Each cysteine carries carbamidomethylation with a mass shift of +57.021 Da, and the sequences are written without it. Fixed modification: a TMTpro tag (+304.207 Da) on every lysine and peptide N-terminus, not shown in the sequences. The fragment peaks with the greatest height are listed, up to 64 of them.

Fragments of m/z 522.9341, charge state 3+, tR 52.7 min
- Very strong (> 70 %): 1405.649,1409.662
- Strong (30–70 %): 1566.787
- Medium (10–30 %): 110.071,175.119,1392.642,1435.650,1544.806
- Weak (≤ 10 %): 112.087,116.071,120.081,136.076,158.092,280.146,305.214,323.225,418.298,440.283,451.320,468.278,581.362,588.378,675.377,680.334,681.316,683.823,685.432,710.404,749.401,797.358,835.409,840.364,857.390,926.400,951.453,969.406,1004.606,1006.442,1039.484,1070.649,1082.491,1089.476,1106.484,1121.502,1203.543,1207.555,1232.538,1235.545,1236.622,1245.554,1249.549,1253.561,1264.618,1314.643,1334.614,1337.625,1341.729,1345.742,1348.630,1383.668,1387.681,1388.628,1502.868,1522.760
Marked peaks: 175.119: y(1); 675.377: y(6); 835.409: y(7); 468.278: b(1); 581.362: b(2); 1264.618: b(8); 158.092: y(1)-NH3; 969.406: y(8)-NH3; 1082.491: y(9)-NH3; 440.283: a(1); 1236.622: a(8); 1566.787: p; 112.087: R-NH3 immonium; 136.076: Y immonium; 305.214: intact tag
Best candidate: YLECSALTQR with a sodium ion in place of a proton (+21.982 Da); the site is not settled
How sure: 40%
Precursor neutral mass: 1565.780 Da

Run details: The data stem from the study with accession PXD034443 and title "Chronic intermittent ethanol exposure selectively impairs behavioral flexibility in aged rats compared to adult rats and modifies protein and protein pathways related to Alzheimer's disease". The sample comes from Rattus norvegicus. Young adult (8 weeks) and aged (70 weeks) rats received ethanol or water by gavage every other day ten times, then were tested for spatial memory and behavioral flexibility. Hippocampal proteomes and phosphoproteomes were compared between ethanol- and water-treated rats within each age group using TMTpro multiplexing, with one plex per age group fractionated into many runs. Conditions of this sample: material: hippocampus; time: aged (70 weeks old at start); tmt mix: ethanol gavage and water gavage rats; fraction: 2. Proteins were proteolysed with trypsin. These spectra were measured on Q Exactive HF.